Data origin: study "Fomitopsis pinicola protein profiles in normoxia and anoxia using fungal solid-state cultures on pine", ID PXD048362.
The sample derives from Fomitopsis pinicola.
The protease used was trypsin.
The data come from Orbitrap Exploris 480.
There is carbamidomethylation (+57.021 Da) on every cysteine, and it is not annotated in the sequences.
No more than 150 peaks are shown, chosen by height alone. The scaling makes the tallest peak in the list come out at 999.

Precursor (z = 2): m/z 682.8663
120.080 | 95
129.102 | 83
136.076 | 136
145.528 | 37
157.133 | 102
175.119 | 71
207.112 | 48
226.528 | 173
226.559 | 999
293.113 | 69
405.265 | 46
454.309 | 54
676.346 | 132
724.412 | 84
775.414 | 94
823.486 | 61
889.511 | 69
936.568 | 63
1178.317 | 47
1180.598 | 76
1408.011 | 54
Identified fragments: y1 +R (175.119); y5 (676.346); y6 +V (775.414); y9 +YEL (1180.598); a2 (157.133); imm. Y (136.076)
Best match: AIYELVLEMQR (confidence 0.90)
PTMs: none | Elemental formula: C61H101N15O18S | Matched intensity: 24% | Backbone bonds with an ion: 4 of 10 | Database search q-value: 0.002 | Neutral mass: 1363.718 Da